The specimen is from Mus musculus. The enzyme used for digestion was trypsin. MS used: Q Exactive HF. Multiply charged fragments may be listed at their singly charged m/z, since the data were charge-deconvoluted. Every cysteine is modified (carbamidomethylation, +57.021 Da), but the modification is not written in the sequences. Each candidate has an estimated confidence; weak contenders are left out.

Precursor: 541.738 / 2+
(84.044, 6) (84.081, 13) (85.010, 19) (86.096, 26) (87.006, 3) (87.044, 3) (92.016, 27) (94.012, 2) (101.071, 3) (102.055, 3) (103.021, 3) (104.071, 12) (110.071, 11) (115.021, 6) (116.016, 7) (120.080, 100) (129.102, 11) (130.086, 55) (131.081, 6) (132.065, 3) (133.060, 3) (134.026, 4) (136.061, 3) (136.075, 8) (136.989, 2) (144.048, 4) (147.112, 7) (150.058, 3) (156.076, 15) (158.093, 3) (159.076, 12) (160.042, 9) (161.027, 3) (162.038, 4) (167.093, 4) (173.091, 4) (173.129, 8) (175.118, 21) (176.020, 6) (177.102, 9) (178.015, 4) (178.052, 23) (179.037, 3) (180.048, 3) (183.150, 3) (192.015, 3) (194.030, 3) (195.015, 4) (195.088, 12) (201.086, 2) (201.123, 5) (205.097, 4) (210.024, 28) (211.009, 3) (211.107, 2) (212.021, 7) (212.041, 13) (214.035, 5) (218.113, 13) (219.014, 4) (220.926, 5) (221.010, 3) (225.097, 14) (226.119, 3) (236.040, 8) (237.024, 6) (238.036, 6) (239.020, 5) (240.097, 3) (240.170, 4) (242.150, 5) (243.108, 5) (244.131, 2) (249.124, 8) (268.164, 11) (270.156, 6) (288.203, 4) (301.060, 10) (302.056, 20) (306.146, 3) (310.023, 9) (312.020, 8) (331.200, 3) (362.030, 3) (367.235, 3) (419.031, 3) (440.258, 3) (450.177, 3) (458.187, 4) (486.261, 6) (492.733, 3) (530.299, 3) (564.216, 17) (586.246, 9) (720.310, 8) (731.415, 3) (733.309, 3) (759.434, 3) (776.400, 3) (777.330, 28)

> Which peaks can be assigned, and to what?
175.118  y1
450.177  y3
564.216  y4
720.310  y6
777.330  y7
159.076  b2
306.146  b3
158.093  y1-17
131.081  a2
120.080  imm F

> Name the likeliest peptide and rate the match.
TGFGGVNCDR
Assignment confidence: 0.99
Could also be: none

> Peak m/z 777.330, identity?
The signal at m/z 777.330 is annotated y7: the last 7 residues (GGVNCDR), charge 1+.

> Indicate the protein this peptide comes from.
Laminin subunit alpha-2 (Lama2, Q60675), residues 442 to 451.

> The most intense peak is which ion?
Identity of m/z 120.080: imm F - the immonium ion of phenylalanine.

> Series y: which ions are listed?
y1, y3, y4, y6 and y7.